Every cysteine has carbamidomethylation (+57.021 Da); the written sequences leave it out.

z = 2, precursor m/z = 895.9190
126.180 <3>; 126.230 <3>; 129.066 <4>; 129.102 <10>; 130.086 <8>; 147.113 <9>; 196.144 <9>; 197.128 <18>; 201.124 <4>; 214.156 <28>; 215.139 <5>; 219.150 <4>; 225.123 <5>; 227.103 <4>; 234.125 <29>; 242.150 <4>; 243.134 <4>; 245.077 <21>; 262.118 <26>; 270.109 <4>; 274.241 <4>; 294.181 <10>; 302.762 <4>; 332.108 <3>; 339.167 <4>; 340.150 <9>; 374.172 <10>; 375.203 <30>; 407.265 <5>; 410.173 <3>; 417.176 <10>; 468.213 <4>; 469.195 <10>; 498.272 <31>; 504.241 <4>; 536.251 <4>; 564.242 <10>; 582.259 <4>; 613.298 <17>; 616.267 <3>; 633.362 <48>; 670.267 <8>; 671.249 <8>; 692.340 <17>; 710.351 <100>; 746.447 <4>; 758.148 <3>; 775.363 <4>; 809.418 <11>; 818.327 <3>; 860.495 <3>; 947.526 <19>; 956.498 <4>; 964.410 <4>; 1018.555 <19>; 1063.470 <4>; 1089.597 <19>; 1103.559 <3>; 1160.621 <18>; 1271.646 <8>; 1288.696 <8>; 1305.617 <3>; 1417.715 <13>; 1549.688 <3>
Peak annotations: y1 +K at 147.11; y2 +F at 294.18; y4 +GF at 498.27; y5 +N(deam) at 613.30; y6 +P at 710.35; y7 +V at 809.42; y8 +F at 956.50; y9 +F at 1103.56; y11 +SD at 1305.62; y13 +DE at 1549.69; b2 +QI at 242.15; y1-H2O at 129.10; y1-NH3 at 130.09; b2-NH3 at 225.12; b3-H2O at 339.17; b3-NH3 at 340.15; b4-H2O at 468.21; b4-NH3 at 469.20; b6-H2O at 670.27; b6-NH3 at 671.25; b7-NH3 at 818.33; b8-H2O at 964.41; b9-H2O at 1063.47; a2 at 214.16; int. VP at 197.13; int. DE at 245.08; int. PN(deam)G at 270.11; int. DES at 332.11; int. DFF at 410.17; int. PN(deam)GF at 417.18; int. PN(deam)GFF at 564.24
Rank 1: QIDESDFFVPN(deam)GFFK
Match confidence: almost certain
Lower-ranked matches: none close
PTMs: deamidation on N11; Precursor error: +2.0 ppm; Share of listed intensity explained: 52%; Bond coverage: 10 of 14; Precursor neutral mass: 1789.823 Da; Order not fixed by the main ion series: Q1-I2, D3-E4, S5-D6, G12-F13

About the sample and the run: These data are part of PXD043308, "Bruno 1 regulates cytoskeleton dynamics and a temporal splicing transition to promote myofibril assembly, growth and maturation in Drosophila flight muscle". The sample was taken from Drosophila melanogaster. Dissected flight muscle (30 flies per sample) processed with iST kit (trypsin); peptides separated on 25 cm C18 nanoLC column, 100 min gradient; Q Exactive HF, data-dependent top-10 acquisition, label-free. Sample details: material: flight muscle. Cleaved with trypsin. MS2 spectra: HCD, acquired on Q Exactive HF.